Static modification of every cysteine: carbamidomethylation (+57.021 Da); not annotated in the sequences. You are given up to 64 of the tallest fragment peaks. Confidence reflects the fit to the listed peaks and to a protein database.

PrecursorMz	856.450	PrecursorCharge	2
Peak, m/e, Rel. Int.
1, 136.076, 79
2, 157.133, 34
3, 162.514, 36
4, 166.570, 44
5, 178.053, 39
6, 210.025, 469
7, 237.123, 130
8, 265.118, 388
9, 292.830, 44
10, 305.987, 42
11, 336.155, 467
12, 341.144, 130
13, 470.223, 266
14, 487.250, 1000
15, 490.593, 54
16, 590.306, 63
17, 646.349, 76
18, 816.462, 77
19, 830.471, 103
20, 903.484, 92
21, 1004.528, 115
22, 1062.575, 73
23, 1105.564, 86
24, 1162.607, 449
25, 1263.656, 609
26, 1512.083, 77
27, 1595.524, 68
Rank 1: TYAITGTTSGIGIETAR (99%)
PTMs: none
Elemental formula: C73H122N20O27
Monoisotopic mass: 1710.8788 Da
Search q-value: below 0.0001
Neutral mass: 1710.885 Da
Annotated peaks: y(6) = 646.349 | y(8) = 816.462 | y(9) = 903.484 | y(10) = 1004.528 | y(11) = 1105.564 | y(12) = 1162.607 | y(13) = 1263.656 | b(2) = 265.118 | b(3) = 336.155 | a(2) = 237.123 | Y immonium = 136.076

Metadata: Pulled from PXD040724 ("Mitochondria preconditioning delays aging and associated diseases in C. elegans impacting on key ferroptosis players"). The sample was taken from Caenorhabditis elegans. Experimental condition: material: whole worms; extract: tryptic digest of worm lysate. Protein digestion was performed with trypsin. Instrument: Q Exactive.